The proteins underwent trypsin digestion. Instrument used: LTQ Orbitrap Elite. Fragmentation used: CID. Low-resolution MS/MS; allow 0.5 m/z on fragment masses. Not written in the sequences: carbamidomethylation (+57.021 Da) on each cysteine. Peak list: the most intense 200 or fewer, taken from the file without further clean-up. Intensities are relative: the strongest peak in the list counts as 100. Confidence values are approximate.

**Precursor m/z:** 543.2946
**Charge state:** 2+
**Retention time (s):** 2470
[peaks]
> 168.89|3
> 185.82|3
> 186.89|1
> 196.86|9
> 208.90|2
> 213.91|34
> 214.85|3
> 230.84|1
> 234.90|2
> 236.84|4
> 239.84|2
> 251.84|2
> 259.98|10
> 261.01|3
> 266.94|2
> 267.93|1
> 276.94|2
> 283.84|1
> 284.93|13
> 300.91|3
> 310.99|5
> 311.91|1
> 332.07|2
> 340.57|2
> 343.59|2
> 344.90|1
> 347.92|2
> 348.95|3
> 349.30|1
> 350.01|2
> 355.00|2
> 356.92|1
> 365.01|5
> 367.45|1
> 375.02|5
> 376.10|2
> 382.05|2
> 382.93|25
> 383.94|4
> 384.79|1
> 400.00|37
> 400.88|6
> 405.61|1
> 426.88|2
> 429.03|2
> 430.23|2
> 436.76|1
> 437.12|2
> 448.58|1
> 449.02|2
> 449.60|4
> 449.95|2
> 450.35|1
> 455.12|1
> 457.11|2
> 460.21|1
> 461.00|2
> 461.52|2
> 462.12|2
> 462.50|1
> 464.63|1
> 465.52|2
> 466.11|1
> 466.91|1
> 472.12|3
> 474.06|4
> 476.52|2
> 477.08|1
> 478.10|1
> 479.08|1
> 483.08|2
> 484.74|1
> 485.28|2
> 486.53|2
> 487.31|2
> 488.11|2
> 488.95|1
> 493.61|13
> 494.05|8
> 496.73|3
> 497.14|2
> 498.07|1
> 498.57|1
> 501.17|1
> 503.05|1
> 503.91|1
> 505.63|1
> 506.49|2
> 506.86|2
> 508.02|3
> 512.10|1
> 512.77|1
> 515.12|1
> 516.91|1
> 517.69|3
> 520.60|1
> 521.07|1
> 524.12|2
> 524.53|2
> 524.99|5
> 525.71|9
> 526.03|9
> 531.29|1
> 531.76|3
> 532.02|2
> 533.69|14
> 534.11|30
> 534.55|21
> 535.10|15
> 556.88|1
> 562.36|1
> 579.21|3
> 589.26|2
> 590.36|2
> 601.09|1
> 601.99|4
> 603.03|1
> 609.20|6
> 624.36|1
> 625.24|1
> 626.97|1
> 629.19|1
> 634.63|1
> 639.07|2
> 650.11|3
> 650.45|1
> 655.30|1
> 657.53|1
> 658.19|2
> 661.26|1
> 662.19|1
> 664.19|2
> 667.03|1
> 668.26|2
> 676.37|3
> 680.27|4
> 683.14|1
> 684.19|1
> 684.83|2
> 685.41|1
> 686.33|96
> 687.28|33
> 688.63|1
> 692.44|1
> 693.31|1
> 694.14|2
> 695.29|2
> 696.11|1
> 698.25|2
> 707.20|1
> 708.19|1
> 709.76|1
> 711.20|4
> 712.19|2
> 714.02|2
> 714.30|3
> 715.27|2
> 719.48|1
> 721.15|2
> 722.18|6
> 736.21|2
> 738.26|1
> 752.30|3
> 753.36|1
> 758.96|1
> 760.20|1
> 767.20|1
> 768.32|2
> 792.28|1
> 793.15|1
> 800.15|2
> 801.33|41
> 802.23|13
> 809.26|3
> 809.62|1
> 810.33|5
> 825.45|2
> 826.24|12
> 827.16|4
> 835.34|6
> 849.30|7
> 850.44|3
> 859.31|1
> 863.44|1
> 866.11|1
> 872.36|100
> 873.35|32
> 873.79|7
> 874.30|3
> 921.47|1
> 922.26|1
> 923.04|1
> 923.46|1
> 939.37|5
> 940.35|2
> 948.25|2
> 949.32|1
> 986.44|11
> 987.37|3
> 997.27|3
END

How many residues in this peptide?
Residue count: 10.

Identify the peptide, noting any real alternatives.
VNADPTLDLK, probability 99%

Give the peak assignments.
| m/z | ion |
|---|---|
| 196.86 | b2-NH3 |
| 213.91 | b2 |
| 259.98 | y2 |
| 266.94 | b3-H2O |
| 284.93 | b3 |
| 375.02 | y3 |
| 376.10 | y3 isotope |
| 382.05 | b4-H2O |
| 382.93 | b4-NH3 |
| 383.94 | b4-NH3 isotope |
| 400.00 | b4 |
| 400.88 | b4 isotope |
| 493.61 | y9++ |
| 497.14 | b5 |
| 534.11 | precursor-H2O++ |
| 686.33 | y6 |
| 687.28 | y6 isotope |
| 694.14 | b7-NH3 |
| 711.20 | b7 |
| 712.19 | b7 isotope |
| 801.33 | y7 |
| 802.23 | y7 isotope |
| 809.26 | b8-NH3 |
| 826.24 | b8 |
| 827.16 | b8 isotope |
| 872.36 | y8 |
| 873.35 | y8 isotope |
| 939.37 | b9 |
| 940.35 | b9 isotope |
| 986.44 | y9 |
| 987.37 | y9 isotope |

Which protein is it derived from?
Putative Xaa-Pro dipeptidase (CUJ84_Chr003356, A0A2K9Z636, Rhizobium leguminosarum), residues 93 to 102 (other genes whose proteins hold it: 15).

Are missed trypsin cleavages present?
It has none.